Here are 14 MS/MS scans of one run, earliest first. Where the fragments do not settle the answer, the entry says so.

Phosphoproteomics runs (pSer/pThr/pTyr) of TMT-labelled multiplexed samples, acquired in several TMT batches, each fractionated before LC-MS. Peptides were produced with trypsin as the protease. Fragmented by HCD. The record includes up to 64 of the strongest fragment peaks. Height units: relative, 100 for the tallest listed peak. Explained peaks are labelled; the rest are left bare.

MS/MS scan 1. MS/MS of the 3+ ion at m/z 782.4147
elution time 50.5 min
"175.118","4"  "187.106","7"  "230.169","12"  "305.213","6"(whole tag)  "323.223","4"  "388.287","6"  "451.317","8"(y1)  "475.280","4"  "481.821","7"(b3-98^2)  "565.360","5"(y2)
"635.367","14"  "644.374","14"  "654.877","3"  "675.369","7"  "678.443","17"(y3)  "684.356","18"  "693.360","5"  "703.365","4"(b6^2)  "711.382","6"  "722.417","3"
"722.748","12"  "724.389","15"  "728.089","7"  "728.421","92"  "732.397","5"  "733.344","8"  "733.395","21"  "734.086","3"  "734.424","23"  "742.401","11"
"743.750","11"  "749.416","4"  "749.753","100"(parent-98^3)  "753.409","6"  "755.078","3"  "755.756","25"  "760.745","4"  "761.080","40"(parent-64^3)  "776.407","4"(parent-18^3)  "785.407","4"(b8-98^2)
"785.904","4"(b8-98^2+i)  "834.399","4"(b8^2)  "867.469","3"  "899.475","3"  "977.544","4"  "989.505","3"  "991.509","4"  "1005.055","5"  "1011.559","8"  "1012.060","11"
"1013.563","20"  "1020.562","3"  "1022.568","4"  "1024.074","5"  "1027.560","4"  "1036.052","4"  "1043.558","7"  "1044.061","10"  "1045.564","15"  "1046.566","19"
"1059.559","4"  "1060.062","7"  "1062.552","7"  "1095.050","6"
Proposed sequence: [TMTpro]-K[TMTpro]RS[Phospho]SEEM[Oxidation]DLNK[TMTpro]
Est. probability: 65%
Next best: another sequence or form [35%]

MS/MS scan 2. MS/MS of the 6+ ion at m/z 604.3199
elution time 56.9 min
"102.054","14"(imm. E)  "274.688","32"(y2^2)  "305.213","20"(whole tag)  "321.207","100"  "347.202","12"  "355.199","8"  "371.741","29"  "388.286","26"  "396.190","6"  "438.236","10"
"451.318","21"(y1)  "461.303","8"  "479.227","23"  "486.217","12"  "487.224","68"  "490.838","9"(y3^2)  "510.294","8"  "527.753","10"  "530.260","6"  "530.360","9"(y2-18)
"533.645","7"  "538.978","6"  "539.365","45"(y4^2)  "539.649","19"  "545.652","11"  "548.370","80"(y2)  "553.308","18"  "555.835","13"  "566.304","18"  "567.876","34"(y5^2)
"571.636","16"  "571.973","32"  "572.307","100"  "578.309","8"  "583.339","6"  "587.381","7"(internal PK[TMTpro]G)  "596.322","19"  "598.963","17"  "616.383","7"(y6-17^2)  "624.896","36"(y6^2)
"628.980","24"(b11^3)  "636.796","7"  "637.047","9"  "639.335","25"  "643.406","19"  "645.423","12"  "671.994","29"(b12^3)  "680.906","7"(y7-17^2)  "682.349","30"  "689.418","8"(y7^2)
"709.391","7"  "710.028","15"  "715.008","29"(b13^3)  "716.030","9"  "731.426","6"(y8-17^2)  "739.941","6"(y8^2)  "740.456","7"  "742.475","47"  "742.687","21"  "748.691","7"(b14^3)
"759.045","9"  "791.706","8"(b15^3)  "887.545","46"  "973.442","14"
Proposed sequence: [TMTpro]-RPPK[TMTpro]GEEGS[Phospho]EEEETENGPK[TMTpro]PK[TMTpro]
Est. probability: 65%
Next best: [TMTpro]-RPPK[TMTpro]GEEGSEEEET[Phospho]ENGPK[TMTpro]PK[TMTpro] [5%]; another sequence or form [30%]
Too few site-determining ions to place the modification firmly.

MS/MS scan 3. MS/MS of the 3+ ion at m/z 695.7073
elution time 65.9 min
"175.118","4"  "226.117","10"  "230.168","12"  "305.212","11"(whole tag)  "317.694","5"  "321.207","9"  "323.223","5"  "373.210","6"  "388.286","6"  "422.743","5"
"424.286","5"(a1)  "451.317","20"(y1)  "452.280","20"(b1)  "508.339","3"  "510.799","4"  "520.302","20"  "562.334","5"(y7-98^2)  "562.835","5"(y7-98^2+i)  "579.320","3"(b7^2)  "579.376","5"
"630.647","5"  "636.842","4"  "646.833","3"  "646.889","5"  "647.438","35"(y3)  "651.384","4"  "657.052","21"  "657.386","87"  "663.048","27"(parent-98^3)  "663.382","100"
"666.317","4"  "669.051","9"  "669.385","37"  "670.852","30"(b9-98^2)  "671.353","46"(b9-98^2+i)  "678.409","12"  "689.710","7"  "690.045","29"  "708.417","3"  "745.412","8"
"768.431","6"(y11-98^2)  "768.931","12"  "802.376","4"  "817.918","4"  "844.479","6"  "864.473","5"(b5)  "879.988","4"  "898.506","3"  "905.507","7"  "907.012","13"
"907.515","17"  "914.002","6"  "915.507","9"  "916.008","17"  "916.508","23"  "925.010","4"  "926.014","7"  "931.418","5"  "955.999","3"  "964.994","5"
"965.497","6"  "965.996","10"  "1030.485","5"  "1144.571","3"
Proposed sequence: [TMTpro]-FPVSEHRNS[Phospho]PVK[TMTpro]
Est. probability: 70%
Next best: another sequence or form [30%]

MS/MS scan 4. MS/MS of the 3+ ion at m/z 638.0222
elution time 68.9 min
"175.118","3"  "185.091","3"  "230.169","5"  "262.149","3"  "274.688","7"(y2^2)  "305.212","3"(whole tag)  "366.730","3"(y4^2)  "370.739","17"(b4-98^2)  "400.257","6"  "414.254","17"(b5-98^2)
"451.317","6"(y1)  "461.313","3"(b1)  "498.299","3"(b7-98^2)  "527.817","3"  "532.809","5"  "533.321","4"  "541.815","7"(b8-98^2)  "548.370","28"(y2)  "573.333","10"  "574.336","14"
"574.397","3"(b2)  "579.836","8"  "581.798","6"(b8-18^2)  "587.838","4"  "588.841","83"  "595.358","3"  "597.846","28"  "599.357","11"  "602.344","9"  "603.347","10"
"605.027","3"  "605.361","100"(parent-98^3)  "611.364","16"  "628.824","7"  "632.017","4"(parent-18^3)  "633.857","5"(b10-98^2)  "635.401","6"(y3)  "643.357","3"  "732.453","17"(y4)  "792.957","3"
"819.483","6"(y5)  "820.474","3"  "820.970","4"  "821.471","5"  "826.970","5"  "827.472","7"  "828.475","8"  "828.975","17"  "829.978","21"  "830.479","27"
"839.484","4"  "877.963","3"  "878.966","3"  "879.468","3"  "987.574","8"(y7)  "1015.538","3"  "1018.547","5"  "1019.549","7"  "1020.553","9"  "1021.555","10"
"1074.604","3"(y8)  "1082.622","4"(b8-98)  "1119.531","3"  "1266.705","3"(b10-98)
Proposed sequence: [TMTpro]-RLPS[Phospho]SPASPSPK[TMTpro]
Est. probability: 95%

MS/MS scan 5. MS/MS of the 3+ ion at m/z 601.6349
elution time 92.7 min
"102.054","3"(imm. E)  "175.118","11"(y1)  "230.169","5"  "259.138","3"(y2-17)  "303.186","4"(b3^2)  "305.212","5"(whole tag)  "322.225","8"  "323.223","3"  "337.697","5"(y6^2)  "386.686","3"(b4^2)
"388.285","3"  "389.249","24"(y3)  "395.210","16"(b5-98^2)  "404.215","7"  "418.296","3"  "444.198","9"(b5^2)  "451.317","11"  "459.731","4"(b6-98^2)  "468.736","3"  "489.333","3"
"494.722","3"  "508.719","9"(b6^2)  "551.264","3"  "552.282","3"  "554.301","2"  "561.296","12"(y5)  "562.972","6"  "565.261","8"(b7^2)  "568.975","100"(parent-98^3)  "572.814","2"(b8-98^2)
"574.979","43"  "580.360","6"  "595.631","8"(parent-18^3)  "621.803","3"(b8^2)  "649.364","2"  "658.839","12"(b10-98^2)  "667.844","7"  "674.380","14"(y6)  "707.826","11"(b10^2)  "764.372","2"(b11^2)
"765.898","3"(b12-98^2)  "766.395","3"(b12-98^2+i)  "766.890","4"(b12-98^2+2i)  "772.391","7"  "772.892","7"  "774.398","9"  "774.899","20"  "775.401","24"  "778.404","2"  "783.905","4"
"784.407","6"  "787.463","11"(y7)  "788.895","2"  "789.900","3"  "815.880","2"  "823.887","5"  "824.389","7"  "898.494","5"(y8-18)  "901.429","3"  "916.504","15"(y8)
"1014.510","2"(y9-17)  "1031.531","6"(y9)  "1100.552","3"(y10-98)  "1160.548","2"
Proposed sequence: [TMTpro]-GSRS[Phospho]DELLGDLTR
Est. probability: 90%
Next best: [TMTpro]-GS[Phospho]RSDELLGDLTR [10%]
Too few site-determining ions to place the modification firmly.

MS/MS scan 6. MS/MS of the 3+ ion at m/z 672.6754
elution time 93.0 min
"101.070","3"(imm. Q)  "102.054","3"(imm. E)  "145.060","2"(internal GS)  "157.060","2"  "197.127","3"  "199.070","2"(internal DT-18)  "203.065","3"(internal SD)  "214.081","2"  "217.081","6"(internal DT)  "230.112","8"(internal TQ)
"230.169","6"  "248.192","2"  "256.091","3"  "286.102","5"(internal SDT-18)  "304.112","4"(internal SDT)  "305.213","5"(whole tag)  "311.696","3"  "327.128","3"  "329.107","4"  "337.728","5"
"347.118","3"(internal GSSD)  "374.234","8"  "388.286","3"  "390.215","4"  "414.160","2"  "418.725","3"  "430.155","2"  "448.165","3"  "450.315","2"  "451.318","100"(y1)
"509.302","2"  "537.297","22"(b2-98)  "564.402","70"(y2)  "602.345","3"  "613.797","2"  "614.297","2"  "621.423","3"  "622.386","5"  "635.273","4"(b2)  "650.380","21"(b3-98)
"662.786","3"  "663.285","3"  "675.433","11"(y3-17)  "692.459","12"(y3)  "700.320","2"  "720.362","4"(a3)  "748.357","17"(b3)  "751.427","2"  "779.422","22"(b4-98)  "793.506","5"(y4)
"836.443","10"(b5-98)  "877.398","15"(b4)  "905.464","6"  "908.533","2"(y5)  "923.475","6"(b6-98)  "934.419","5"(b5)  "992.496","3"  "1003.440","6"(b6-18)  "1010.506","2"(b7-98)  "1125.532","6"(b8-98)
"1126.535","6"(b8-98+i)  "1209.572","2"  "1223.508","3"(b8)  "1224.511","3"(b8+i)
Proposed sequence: [TMTpro]-S[Phospho]YLEGSSDTQLK[TMTpro]
Est. probability: 99%

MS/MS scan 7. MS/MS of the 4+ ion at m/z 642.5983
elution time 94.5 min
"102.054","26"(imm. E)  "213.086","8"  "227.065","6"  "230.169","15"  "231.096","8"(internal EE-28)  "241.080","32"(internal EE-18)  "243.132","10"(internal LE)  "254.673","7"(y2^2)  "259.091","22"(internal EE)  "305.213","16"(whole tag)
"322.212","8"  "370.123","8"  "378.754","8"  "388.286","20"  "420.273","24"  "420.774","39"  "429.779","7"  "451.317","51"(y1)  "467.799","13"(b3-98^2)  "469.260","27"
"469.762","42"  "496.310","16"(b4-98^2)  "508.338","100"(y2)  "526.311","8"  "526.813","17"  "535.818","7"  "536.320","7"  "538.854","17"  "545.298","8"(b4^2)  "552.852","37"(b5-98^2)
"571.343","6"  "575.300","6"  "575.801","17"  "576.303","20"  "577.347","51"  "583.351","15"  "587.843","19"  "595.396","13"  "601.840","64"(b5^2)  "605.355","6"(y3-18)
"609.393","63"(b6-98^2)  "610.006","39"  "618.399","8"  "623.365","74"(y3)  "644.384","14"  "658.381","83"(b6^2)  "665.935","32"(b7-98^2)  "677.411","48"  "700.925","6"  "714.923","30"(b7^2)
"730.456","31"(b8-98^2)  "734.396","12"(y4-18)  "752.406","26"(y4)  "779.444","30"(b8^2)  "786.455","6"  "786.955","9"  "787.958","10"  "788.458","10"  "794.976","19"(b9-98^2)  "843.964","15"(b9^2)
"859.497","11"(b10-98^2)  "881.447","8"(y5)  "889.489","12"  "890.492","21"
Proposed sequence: [TMTpro]-K[TMTpro]QS[Phospho]GLLLEEEEDGK[TMTpro]
Est. probability: 98%

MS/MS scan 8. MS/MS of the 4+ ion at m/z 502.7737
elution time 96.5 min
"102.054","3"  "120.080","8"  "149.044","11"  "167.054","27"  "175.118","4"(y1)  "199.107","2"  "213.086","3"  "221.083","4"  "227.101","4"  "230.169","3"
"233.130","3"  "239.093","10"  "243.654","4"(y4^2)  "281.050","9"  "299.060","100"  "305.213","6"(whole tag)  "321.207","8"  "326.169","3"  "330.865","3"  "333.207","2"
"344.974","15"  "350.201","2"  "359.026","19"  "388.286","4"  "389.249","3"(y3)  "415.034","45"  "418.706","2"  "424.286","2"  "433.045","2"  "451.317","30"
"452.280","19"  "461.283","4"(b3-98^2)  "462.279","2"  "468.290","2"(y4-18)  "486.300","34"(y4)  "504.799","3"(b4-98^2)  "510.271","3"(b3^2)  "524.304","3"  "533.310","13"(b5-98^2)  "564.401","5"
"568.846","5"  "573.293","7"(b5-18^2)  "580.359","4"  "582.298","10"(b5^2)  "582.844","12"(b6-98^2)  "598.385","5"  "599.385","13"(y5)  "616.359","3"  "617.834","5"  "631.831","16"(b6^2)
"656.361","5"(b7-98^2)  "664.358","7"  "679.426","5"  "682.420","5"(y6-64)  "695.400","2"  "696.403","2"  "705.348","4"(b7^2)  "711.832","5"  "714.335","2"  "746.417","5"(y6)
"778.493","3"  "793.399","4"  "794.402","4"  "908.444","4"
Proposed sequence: [TMTpro]-K[TMTpro]S[Phospho]DSGVM[Oxidation]LPTLR
Est. probability: 95%

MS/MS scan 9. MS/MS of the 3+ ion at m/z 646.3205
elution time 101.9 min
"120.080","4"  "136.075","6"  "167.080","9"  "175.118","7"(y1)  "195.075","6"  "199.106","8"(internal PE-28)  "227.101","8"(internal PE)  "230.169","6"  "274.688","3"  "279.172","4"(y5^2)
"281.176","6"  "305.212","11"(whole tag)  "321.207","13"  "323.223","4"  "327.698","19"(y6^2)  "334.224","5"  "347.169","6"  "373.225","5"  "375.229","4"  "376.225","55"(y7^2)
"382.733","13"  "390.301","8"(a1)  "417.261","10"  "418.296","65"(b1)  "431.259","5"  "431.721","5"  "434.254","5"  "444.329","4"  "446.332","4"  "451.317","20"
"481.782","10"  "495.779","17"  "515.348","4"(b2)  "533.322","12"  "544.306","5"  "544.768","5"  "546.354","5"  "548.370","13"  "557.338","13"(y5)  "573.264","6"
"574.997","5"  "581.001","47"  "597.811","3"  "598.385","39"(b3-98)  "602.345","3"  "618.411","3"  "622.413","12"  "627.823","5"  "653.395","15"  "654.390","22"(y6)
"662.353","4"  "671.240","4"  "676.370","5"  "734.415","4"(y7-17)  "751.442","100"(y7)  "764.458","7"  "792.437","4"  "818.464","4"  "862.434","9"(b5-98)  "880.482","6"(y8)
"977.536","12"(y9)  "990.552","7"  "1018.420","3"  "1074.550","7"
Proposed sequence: [TMTpro]-LPT[Phospho]PS[Phospho]PEPPPSVVR
Est. probability: 98%

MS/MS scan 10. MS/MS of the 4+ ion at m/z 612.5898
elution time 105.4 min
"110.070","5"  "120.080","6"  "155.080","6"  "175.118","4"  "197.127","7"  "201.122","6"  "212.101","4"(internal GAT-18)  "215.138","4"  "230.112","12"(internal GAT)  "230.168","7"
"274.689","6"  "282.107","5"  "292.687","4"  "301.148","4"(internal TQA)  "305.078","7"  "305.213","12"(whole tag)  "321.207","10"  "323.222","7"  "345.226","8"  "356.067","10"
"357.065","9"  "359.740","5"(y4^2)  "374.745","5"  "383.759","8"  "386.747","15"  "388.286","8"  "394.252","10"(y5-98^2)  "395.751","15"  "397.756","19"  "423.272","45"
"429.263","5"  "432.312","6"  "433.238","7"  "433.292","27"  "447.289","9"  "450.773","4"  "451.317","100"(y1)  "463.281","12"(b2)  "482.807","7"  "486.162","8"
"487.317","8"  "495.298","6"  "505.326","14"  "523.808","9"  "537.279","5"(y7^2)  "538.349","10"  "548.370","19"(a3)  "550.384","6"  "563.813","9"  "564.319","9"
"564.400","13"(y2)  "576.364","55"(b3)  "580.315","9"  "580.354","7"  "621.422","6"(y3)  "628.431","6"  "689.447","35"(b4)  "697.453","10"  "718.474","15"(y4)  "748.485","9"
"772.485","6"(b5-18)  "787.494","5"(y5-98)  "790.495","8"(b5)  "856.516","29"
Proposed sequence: [TMTpro]-SAIITQAGATGVTSS[Phospho]PGIK[TMTpro]
Est. probability: 95%

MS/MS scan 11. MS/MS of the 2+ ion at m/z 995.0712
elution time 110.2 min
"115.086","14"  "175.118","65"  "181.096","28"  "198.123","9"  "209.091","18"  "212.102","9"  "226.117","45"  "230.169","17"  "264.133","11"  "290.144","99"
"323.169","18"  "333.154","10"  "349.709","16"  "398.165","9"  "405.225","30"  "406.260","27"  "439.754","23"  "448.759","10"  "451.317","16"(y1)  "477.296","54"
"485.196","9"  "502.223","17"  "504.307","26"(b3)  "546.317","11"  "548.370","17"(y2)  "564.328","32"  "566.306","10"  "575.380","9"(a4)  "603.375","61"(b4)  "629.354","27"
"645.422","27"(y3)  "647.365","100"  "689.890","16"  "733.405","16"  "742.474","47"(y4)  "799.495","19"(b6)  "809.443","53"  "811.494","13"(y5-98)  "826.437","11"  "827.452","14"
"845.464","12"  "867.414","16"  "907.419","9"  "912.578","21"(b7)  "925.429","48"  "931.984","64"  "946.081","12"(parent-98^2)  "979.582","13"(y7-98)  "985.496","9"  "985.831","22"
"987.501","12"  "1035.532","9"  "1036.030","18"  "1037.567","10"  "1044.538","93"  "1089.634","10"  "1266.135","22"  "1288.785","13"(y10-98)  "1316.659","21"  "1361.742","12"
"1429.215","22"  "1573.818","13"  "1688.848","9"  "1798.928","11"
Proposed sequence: [TMTpro]-AGAVPVLPAS[Phospho]PPPK[TMTpro]
Est. probability: 99%

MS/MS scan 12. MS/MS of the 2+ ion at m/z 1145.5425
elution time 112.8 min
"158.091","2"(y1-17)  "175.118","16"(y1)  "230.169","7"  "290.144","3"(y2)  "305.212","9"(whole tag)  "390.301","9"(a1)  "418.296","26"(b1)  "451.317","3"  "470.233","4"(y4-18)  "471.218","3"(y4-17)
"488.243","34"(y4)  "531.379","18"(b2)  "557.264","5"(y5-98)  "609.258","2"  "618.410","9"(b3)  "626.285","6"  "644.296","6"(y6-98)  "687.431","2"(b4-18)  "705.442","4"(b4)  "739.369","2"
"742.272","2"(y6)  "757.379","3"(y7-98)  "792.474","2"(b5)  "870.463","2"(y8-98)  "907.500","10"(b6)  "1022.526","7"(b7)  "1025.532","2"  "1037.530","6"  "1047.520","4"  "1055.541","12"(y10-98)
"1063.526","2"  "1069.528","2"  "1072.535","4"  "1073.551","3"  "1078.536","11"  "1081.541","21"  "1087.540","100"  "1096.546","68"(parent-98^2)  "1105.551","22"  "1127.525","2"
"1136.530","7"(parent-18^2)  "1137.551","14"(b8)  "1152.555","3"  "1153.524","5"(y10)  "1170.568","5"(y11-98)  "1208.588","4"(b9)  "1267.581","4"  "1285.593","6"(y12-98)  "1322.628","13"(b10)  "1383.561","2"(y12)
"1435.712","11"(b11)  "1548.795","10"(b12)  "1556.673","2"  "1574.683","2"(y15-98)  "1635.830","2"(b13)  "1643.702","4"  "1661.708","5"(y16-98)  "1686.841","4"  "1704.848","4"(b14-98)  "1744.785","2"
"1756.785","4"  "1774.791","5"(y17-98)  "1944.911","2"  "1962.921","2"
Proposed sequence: [TMTpro]-LLSSSDDDANILSS[Phospho]PTDR
Est. probability: 99%

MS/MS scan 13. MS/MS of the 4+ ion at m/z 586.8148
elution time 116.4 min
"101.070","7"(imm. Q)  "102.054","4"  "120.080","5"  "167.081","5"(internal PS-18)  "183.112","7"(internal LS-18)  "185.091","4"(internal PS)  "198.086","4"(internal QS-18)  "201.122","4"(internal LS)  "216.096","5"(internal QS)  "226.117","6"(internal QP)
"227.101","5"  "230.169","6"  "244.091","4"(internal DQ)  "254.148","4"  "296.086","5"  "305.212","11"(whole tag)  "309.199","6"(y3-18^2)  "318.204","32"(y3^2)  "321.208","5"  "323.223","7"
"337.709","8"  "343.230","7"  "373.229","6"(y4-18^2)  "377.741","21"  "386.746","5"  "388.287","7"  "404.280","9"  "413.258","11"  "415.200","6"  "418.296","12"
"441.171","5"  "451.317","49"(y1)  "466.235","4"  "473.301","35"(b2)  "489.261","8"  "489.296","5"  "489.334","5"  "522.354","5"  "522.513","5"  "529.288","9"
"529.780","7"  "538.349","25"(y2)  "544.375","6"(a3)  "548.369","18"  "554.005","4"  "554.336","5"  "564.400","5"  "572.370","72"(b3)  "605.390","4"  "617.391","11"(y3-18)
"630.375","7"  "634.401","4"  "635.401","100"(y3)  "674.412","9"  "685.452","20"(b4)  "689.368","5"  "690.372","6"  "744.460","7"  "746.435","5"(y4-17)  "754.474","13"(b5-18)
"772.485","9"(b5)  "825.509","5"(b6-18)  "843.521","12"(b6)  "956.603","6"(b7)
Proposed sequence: [TMTpro]-PAVLSALDQS[Phospho]QSQPSK[TMTpro]
Est. probability: 50%
Next best: [TMTpro]-PAVLSALDQSQS[Phospho]QPSK[TMTpro] [45%]
Too few site-determining ions to place the modification firmly.

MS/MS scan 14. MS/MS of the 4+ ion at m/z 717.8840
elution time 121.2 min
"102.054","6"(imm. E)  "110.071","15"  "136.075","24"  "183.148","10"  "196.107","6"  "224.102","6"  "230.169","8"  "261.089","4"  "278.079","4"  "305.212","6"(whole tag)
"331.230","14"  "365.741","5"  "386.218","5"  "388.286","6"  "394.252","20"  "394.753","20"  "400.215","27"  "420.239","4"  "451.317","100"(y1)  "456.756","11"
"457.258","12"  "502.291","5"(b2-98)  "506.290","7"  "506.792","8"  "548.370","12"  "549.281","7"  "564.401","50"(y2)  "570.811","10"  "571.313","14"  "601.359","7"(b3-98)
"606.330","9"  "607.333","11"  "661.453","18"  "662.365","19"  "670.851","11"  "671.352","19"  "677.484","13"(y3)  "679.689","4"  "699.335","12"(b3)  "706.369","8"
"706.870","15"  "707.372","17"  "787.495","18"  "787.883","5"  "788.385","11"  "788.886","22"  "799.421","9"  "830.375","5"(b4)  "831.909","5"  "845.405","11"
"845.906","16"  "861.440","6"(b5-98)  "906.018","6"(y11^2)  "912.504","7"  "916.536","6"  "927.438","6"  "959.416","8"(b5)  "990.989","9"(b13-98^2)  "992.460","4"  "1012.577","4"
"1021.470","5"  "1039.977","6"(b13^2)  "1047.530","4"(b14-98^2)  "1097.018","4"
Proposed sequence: [TMTpro]-S[Phospho]QVMEVGGDK[TMTpro]DDEIILK[TMTpro]
Est. probability: 90%